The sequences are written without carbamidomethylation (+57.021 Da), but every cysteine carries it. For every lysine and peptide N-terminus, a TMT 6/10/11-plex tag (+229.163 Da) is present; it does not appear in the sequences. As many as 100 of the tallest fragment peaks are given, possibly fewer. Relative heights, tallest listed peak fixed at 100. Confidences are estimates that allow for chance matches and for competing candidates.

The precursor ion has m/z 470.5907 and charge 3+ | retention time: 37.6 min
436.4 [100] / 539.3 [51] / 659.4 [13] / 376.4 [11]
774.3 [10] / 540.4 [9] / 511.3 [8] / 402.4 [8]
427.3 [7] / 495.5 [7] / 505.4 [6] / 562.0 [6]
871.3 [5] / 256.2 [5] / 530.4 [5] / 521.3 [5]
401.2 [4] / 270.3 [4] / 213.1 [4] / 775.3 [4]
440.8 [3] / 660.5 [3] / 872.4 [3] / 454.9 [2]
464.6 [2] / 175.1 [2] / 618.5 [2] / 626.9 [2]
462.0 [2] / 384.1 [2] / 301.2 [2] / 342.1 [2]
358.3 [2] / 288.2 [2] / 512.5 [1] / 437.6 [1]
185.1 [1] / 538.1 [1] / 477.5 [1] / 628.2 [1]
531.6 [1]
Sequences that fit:
1) ATHPDEELLR	0.99
Elemental formula: C58[13C]4H101N16[15N]O20
Cleavages seen: 7 of 9
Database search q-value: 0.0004
Protein: Microsomal triglyceride transfer protein large subunit (Mttp, O08601)
Termini: one end was not made by the enzyme
Stretches of unproven order: A1-T2, L9-R10
Peak assignments: 376.4 = b5++, 401.2 = y3, 402.4 = b2, 427.3 = y7-H2O++, 436.4 = y7++, 440.8 = b6++, 464.6 = precursor-H2O+++, 511.3 = a3, 521.3 = b3-H2O, 530.4 = y4, 531.6 = y4 isotope, 539.3 = b3, 540.4 = b3 isotope, 562.0 = b8++, 659.4 = y5, 660.5 = y5 isotope, 774.3 = y6, 775.3 = y6 isotope, 871.3 = y7, 872.4 = y7 isotope

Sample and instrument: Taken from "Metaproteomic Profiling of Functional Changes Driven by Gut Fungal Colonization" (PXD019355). Sample: Mus musculus. Cleaved with trypsin. The instrument in this experiment was Orbitrap Fusion Lumos; ions were fragmented by CID. Expect fragment mass errors of up to 0.5 m/z.